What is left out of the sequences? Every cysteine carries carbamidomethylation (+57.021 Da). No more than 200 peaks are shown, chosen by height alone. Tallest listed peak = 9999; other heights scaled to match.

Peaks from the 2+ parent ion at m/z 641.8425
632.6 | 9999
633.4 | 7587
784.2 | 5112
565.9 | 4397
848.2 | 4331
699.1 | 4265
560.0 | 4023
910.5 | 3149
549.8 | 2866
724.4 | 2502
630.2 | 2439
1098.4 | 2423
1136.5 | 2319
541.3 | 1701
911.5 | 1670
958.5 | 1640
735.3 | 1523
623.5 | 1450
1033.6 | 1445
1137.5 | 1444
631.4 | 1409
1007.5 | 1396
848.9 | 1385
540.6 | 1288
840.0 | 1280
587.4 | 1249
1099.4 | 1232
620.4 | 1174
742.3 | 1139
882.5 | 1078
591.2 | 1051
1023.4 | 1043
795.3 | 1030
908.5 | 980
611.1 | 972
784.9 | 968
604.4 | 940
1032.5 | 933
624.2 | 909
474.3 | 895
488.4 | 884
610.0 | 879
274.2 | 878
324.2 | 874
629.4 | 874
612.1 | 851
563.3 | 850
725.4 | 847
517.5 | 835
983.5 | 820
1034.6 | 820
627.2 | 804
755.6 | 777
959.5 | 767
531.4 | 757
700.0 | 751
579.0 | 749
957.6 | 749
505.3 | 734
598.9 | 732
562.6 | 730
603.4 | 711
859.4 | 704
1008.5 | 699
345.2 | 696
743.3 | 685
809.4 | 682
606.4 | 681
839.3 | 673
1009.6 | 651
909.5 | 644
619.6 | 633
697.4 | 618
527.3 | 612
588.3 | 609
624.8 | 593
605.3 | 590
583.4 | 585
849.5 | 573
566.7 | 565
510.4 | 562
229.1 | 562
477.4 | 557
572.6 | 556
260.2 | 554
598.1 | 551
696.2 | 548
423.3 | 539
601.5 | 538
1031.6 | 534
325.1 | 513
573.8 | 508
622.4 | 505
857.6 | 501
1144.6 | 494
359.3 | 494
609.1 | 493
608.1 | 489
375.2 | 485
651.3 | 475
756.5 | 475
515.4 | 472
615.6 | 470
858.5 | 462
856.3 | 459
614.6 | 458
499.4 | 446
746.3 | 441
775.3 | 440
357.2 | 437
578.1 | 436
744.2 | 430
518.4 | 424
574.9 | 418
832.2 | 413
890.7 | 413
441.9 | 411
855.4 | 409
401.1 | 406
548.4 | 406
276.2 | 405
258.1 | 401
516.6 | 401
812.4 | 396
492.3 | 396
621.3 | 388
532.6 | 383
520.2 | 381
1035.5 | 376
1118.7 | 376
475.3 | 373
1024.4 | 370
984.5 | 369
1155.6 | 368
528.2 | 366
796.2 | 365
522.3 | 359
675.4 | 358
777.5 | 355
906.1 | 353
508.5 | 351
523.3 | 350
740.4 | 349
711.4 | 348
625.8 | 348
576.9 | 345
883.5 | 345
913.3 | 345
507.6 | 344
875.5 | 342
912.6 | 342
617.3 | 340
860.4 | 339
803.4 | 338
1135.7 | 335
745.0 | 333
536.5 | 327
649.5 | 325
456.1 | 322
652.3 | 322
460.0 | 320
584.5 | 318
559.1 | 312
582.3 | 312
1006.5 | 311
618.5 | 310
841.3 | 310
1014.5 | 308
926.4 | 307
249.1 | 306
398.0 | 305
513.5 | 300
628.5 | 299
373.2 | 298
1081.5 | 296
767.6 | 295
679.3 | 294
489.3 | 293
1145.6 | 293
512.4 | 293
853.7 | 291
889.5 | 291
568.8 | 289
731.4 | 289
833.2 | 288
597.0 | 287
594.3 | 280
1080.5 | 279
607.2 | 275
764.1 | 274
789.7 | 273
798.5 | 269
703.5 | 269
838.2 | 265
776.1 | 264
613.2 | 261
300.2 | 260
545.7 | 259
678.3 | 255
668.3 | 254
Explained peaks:
m/z 276.2: y2
m/z 375.2: y3
m/z 488.4: y4
m/z 587.4: y5
m/z 724.4: y6
m/z 910.5: y7
m/z 274.2: b3
m/z 373.2: b4
m/z 559.1: b5
m/z 696.2: b6
m/z 795.3: b7
m/z 908.5: b8
m/z 1007.5: b9
m/z 1136.5: b10
m/z 541.3: b5-18
m/z 632.6: precursor-18^2
m/z 489.3: y4 M+1
m/z 588.3: y5 M+1
m/z 725.4: y6 M+1
m/z 796.2: b7 M+1
m/z 909.5: b8 M+1
m/z 911.5: y7 M+1
m/z 1008.5: b9 M+1
m/z 1137.5: b10 M+1
Peptide matches:
1) TGDVWHVLVEK (near certain)
Elemental formula: C59H91N15O17 | Theoretical neutral mass: 1281.6717 Da | Precursor mass error: -1.0 ppm | Bond coverage: 8 of 10 | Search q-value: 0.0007 | Protein: isoamylase (KP509_09G069700, A0A8T2U800) | Protein positions: 152-162 | Residues whose order the peaks leave open: T1-D3

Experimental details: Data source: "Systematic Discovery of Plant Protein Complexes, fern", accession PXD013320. Origin (species): Ceratopteris richardii. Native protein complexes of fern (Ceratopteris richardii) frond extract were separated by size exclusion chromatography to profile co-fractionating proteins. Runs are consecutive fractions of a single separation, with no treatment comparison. Experimental condition: run type: fraction series; material: frond extract; extract: native extract, size exclusion chromatography. The protease used was trypsin. For these measurements the instrument was Orbitrap Fusion. Low-resolution MS/MS; allow 0.5 m/z on fragment masses.